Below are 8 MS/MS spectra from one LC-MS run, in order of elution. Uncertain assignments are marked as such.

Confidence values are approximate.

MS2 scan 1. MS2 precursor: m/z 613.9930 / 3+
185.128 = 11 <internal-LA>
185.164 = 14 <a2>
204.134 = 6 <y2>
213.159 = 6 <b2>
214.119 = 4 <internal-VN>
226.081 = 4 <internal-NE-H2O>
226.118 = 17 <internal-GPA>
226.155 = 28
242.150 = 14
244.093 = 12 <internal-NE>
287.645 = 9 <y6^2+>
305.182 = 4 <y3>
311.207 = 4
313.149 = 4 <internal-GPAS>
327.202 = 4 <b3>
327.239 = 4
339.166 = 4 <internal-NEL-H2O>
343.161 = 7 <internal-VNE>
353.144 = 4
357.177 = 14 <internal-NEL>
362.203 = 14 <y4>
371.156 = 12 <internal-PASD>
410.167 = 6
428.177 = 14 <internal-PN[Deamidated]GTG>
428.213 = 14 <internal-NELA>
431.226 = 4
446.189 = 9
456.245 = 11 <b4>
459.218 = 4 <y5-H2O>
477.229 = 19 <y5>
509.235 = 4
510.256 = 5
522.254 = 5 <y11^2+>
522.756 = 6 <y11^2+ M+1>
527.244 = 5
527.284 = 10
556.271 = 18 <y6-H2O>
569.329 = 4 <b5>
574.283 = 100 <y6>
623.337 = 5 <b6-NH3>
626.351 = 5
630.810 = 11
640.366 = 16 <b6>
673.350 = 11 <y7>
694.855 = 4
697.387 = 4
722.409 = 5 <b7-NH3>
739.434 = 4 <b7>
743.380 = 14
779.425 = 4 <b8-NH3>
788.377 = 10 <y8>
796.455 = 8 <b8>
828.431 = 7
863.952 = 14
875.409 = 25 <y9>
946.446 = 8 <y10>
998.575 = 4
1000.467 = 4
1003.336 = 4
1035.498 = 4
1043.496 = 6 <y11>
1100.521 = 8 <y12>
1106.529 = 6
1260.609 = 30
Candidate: IVNELAVGPASDVPN[Deamidated]GTGK isolated at M+1 [90%]
Modifications: deamidation on N15; Chemical formula: C79H131N21O29; Theoretical neutral mass: 1837.9422 Da; Backbone bonds with an ion: 16 of 18

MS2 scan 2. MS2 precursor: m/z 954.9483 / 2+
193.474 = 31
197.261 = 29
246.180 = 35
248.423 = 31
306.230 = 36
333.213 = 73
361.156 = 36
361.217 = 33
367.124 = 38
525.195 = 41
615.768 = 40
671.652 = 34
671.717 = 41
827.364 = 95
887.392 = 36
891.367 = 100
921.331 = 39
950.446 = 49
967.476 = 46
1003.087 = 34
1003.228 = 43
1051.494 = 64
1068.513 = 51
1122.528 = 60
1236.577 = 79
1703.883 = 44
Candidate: unassigned

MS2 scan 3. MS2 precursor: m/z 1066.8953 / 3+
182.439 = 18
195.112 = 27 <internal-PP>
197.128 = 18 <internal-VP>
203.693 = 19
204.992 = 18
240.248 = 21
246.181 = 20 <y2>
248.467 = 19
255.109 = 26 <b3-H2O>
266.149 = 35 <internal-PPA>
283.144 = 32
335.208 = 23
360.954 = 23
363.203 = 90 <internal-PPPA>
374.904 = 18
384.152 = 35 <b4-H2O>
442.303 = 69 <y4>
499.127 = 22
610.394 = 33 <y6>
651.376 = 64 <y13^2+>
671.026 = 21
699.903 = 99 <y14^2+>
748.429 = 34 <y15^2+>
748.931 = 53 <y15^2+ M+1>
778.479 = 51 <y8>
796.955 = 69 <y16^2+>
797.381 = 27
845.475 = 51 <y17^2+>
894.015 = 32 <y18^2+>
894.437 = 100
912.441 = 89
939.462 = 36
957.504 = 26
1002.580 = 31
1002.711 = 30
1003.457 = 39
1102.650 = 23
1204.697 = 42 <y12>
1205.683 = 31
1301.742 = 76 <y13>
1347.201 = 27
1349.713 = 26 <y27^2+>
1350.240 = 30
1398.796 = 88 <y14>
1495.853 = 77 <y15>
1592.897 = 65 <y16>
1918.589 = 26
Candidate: NGTEVPPPAPSTYTPPPPPPPVETPAPAPVVK [90%]
Modifications: none; Chemical formula: C149H228N34O44; Theoretical neutral mass: 3197.6649 Da; Backbone bonds with an ion: 12 of 31

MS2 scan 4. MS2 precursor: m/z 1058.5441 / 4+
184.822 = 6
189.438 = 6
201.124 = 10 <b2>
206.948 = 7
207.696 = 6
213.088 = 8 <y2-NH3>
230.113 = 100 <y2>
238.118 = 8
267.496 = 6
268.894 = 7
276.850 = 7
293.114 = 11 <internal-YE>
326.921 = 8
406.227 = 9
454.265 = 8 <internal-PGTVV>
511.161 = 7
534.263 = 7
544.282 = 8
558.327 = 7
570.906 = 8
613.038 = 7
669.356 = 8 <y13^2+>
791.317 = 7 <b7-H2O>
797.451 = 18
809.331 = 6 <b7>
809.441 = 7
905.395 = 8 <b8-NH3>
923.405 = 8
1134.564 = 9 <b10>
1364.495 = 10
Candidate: ISYENSDLLVPGTVVSQKPSANAM[Oxidation]VQFGRPVDITVVGNPN isolated at M+2 [35%]; alternatively ISYENSDLLVP[Oxidation]GTVVSQKPSANAMVQFGRPVDITVVGNPN isolated at M+2 [10%]; alternatively ISYENSDLLVPGTVVSQKPSANAM[Oxidation]VQFGRPVDITVVGN[Deamidated]PN isolated at M+1 [5%]

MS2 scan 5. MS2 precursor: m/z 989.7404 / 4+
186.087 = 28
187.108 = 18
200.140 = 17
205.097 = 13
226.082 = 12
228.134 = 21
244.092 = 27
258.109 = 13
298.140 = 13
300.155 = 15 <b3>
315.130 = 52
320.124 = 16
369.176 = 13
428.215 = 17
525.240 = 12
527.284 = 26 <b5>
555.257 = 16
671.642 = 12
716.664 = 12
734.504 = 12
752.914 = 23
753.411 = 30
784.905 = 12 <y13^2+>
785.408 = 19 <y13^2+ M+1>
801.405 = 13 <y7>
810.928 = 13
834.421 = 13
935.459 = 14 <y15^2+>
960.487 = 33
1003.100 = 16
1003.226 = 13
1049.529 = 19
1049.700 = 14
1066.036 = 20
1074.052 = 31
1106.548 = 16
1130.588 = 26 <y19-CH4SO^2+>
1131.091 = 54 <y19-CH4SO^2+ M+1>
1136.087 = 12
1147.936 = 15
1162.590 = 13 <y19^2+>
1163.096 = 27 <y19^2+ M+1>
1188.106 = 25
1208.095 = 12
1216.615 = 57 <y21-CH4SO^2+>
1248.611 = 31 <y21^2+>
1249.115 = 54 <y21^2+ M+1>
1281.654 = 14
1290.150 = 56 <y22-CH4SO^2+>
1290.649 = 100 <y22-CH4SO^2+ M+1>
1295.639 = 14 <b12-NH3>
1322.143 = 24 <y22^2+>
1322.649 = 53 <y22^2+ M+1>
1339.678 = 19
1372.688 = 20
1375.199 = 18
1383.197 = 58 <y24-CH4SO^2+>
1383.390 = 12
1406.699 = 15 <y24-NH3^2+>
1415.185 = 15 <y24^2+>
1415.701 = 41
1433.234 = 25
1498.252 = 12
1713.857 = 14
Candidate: VAENLWGQEVSVFGDLNLNWDVVREHFAHLM[Oxidation]ASR isolated at M+1 [70%]; alternatively VAENLWGQEVSVFGDLNLNW[Oxidation]DVVREHFAHLMASR isolated at M+1 [15%]

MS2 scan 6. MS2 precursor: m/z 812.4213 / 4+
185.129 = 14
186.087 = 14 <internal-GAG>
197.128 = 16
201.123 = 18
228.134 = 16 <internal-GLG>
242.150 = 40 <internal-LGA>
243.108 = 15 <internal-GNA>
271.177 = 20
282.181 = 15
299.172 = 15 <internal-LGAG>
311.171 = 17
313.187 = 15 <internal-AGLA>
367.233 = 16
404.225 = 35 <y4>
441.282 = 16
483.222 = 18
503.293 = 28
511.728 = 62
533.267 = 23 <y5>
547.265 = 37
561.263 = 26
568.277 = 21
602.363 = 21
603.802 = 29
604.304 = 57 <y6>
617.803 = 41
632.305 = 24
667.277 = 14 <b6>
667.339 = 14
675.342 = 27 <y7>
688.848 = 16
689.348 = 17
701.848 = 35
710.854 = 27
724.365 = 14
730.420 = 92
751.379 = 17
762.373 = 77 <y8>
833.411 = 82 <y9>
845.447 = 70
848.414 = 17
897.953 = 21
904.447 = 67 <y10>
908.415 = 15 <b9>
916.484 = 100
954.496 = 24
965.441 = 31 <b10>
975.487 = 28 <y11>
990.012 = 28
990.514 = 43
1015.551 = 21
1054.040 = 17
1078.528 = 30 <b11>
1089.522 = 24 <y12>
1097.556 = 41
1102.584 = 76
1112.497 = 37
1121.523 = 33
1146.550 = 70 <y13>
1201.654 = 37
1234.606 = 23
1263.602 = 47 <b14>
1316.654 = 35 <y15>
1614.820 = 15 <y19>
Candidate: M[Oxidation]EGLGYLGAGIGAGLAAIGAGLGIGNAAASAAEGTAR isolated at M+1 [90%]
Modifications: oxidation on M1; Chemical formula: C138H229N41O47S; Theoretical neutral mass: 3244.6510 Da; Backbone bonds with an ion: 17 of 36

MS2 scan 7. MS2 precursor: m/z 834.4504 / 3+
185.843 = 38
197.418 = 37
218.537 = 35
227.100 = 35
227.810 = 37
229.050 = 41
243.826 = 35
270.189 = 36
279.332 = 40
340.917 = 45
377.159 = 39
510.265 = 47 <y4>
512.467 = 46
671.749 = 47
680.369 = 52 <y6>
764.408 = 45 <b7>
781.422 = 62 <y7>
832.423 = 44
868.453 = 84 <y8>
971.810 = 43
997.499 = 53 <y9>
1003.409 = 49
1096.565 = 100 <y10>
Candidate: PAQLPWASLGATLVVESTGIFTSR [90%]
Modifications: none; Chemical formula: C114H181N29O34; Theoretical neutral mass: 2500.3326 Da; Backbone bonds with an ion: 7 of 23

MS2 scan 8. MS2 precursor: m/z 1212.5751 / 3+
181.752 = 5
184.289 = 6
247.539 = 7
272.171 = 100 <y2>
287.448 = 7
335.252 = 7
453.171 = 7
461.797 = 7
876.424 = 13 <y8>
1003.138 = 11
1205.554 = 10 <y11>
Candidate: GGSDLSAALFGAWLHSESIEIWTDVDGVMTTDPR isolated at M+2 [60%]

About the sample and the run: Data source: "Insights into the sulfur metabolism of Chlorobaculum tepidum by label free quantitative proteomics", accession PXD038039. Material from Chlorobaculum tepidum TLS was analysed. enzyme=trypsin. Fragmentation | HCD.